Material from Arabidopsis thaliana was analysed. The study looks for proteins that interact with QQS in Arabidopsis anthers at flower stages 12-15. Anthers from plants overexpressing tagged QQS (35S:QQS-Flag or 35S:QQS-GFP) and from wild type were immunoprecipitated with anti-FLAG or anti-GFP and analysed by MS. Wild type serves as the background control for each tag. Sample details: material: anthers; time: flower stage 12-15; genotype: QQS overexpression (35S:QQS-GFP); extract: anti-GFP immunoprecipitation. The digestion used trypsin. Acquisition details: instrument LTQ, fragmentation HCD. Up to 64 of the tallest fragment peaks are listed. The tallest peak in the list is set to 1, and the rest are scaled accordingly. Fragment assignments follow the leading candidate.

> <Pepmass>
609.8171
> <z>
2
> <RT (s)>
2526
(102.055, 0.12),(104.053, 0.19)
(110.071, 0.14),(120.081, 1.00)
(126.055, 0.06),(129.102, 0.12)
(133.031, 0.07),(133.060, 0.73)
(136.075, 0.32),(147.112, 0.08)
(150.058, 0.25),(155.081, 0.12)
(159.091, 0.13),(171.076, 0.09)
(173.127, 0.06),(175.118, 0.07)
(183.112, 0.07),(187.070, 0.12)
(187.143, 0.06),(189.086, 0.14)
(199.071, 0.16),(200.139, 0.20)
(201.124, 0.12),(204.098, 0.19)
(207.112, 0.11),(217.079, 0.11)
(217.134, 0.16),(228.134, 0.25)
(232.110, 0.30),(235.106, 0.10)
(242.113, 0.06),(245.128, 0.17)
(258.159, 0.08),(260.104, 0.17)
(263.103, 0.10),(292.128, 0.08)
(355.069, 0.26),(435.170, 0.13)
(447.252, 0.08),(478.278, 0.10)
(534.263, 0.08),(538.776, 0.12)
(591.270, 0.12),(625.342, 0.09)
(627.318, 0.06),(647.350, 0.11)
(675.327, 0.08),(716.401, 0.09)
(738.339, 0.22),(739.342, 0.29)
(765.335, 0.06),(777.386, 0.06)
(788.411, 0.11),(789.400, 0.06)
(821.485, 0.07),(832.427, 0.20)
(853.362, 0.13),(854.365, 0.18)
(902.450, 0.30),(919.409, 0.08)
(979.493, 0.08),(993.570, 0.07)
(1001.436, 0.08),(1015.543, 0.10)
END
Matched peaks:
110.071  imm(H)
120.081  imm(F)
133.060  y1
136.075  imm(Y)
187.070  y2-NH3
200.139  a2
204.098  y2
228.134  b2
478.278  b4
625.342  b5
788.411  b6
902.450  b7
1015.543  b8
Top hit: NIIHFYNLAN - 99%
Share of listed intensity explained: 38%